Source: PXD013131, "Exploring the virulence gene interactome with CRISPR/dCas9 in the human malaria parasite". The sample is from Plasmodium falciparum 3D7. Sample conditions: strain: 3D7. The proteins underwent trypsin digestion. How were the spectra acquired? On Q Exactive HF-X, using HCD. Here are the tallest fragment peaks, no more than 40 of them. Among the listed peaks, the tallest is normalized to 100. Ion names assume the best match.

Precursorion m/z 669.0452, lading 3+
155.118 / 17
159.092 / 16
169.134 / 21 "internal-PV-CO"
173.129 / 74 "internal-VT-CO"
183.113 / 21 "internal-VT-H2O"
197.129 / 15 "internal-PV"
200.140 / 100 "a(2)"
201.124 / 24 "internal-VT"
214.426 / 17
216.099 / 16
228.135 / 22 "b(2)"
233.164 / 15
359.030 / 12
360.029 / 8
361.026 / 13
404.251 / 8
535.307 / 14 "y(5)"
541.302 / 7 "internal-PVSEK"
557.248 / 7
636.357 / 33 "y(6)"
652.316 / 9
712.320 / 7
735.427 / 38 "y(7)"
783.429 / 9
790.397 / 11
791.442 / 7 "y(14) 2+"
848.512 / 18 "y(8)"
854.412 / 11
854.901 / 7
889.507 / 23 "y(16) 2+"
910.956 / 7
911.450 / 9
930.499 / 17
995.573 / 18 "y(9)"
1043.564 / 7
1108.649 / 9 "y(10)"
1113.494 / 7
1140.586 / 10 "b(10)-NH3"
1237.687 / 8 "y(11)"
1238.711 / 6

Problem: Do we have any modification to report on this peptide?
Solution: The answer is no.

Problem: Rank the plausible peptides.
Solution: NLPVSEKEIFIVTSSLTK (firm, 99%)

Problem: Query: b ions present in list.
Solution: b2.

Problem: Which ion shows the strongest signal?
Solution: The ion a(2) accounts for m/z 200.140: the first 2 residues (NL), charge 1+, minus CO.

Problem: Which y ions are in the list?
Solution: y5, y6, y7, y8, y9, y10, y11, y14 and y16.